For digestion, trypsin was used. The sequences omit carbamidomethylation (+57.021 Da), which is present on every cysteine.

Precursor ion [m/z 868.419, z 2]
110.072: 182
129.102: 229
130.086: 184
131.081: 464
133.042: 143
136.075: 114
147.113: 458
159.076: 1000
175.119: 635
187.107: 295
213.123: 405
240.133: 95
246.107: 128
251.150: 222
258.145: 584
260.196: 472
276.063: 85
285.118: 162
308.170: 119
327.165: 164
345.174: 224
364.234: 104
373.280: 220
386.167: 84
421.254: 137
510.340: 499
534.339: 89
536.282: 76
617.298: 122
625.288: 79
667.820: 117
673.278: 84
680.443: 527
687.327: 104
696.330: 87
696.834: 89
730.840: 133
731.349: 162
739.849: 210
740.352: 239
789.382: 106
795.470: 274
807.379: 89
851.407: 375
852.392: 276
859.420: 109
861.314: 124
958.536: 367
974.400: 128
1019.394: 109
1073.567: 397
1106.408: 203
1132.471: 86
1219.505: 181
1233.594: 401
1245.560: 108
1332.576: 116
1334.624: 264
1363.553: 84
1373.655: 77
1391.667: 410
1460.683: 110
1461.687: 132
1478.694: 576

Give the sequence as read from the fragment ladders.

In neutral form, the 2+ precursor at m/z 868.419 has a mass of 1734.823 Da.

y ladder (C-terminus first), start = water + proton (19.018):
y1 147.113: +128.095 = K
y2 260.196: +113.083 = L/I
y3 373.280: +113.084 = L/I
y4 510.340: +137.060 = H
y6 680.443: +170.103 = tentatively A + V, or G + L/I, order unknown
y7 795.470: +115.027 = D
y8 958.536: +163.066 = Y
y9 1073.567: +115.031 = D
y10 1233.594: +160.027 = C(+57.02)
y11 1334.624: +101.030 = T
y13 1478.694: +144.070 = tentatively G + S, order unknown
Remaining mass between the last y ion and MH+: 257.14 = tentatively E + K, or R + T, order unknown

From the N-terminus, the b series, with one proton (1.007) as its origin:
b2 159.076: +158.069 = tentatively A + S, or G + T, order unknown
b3 258.145: +99.069 = V
b4 345.174: +87.029 = S
b 1363.553: +1018.379 = residues left unassigned
Mass difference, last b ion to MH+ minus H2O: 354.27 = residues left unassigned

Between the cleavages of b 345.174 and y 1334.624, by the precursor mass: 57.04 = G

Combined: <158.069>VSGTCDYD<170.103>HLLK. These steps give only the mass of each gap. Mass does not tell L from I, so L stands for either.

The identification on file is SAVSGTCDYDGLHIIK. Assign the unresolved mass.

158.069 Da is SA, whose residues add up to 158.069.
170.103 Da is GL, whose residues add up to 170.106.
Peptide mass: 1734.825 Da (calculated).

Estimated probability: 99%
Fragment ions:
y1+: 147.11
y2+: 260.20
y3+: 373.28
y4+: 510.34
y6+: 680.44
y7+: 795.47
y8+: 958.54
y9+: 1073.57
y10+: 1233.59
y10++: 617.30
y11+: 1334.62
y11++: 667.82
y12+: 1391.67
y12++: 696.33
y13+: 1478.69
y13++: 739.85
y14++: 789.38
b2+: 159.08
b3+: 258.15
b4+: 345.17
b13+: 1363.55
y1-H2O+: 129.10
y1-NH3+: 130.09
y12-H2O+: 1373.66
y12-H2O++: 687.33
y13-H2O+: 1460.68
y13-H2O++: 730.84
b3-H2O+: 240.13
b4-H2O+: 327.17
b13-H2O++: 673.28
a2+: 131.08
prec-H2O++: 859.42
internal VS: 187.11
internal SGT: 246.11
internal LH: 251.15
internal CD: 276.06
internal GLH: 308.17
internal LHI: 364.23
internal GLHI: 421.25
imm. H: 110.07
imm. C(cam): 133.04
imm. Y: 136.08
y12++ isotope: 696.83
y13++ isotope: 740.35
y13-H2O+ isotope: 1461.69